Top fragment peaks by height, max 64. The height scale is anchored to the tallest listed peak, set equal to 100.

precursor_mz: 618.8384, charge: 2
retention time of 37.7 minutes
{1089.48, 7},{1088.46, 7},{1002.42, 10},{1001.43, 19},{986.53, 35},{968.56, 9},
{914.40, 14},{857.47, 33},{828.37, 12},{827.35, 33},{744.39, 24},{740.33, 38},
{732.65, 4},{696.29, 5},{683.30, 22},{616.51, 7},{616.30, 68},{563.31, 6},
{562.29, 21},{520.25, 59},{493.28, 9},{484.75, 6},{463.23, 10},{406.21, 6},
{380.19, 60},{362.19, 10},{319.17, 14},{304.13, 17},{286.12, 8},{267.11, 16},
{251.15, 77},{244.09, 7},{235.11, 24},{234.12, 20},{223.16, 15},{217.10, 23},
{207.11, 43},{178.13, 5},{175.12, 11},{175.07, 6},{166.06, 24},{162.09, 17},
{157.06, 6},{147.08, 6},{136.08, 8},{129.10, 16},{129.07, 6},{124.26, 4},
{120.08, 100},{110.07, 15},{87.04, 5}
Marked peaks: 175.12 [y1 +R], 319.17 [y3 +GS], 616.30 [y6 +PAE], 744.39 [y7 +K], 857.47 [y8 +L], 986.53 [y9 +E], 562.29 [y10++ +H], 251.15 [b2 +LH], 380.19 [b3 +E], 493.28 [b4 +L], 484.75 [y9-H2O++], 362.19 [b3-H2O], 223.16 [a2], 110.07 [immonium H]
Possible identities:
#1 LHELKPAEGSR (confidence 99%)
Mods: none
Chemical formula: C53H89N17O17
Theoretical neutral mass: 1235.6622 Da
Mass error: +0.0 ppm
Intensity explained: 39%
Bonds covered: 7 of 10
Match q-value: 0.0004
Source protein: Large ribosomal subunit protein uL15 (rplO, Q04ML7)
Protein positions: 3-13
Protein's organism: Streptococcus pneumoniae
Likely interfering peptide: FSSSSGYGGGSSR/2 at m/z 618.27, with 235.11 [b2], 406.21 [y4], 520.25 [y6], 740.33 [y8], 1001.43 [y11], 1088.46 [y12]

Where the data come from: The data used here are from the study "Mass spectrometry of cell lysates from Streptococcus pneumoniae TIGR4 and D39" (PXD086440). Species in the dataset: Streptococcus pneumoniae TIGR4 and Streptococcus pneumoniae D39. Digest: trypsin. Which instrument and fragmentation? Q Exactive HF and HCD.